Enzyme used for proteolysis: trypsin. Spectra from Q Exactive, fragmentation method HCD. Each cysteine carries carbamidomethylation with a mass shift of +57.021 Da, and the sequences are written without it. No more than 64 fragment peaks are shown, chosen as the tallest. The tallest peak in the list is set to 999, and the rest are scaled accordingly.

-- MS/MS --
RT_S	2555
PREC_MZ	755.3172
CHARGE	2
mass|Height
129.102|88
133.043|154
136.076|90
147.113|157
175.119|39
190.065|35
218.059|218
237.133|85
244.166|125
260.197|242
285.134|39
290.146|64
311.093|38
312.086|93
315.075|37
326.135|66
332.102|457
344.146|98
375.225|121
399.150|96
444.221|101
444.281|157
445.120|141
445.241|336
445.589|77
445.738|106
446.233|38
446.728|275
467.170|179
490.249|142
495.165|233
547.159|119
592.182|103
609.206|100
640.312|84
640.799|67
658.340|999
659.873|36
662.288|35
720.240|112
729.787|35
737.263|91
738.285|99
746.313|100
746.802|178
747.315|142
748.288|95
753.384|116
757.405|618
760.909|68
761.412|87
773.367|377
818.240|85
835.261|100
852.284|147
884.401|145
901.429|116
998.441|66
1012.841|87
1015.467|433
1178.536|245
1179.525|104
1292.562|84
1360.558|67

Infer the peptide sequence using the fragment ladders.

Precursor at m/z 755.3172 and 2+, hence neutral mass 1508.620 Da.

The y-ion series, read from the C-terminus, with a start of 19.018 (water plus a proton):
y1 147.113: +128.095 = K
y2 260.197: +113.084 = L/I
y3 375.225: +115.028 = D
y4 490.249: +115.024 = D
y6 658.340: +168.091 = a gap (could be A + P, in either order)
y7 773.367: +115.027 = D
y8 901.429: +128.062 = Q
y9 1015.467: +114.038 = N
y10 1178.536: +163.069 = Y
y11 1292.562: +114.026 = N
Last y ion to whole peptide (MH+): 217.07 = a gap (could be C(+57.02) + G, in either order)

b series, reading in from the N-terminus, initial value a proton (1.007):
b2 218.059: +217.052 = a gap (could be C(+57.02) + G, in either order)
b3 332.102: +114.043 = N
b4 495.165: +163.063 = Y
b5 609.206: +114.041 = N
b6 737.263: +128.057 = Q
b7 852.284: +115.021 = D

What the steps support is [gap 217.052]NYNQD[gap 168.091]DDLK; they leave the rest open. Mass does not tell L from I, so L stands for either.

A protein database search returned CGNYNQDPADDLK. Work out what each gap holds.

217.052 Da is C(cam)G, whose residues add up to 217.052.
168.091 Da is PA, whose residues add up to 168.090.
Whole peptide: calculated 1508.620 Da, measured 1508.620.

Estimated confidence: 99%
Peak labels:
129.102 → y1-H2O
133.043 → a1
136.076 → imm(Y)
147.113 → y1
190.065 → a2
218.059 → b2
260.197 → y2
315.075 → b3-NH3
332.102 → b3
344.146 → int(DDL)
375.225 → y3
399.150 → int(DPAD)
467.170 → a4
490.249 → y4
495.165 → b4
592.182 → b5-NH3
609.206 → b5
658.340 → y6
720.240 → b6-NH3
737.263 → b6
746.313 → parent-H2O++
746.802 → parent-NH3++
773.367 → y7
835.261 → b7-NH3
852.284 → b7
884.401 → y8-NH3
901.429 → y8
998.441 → y9-NH3
1015.467 → y9
1178.536 → y10
1292.562 → y11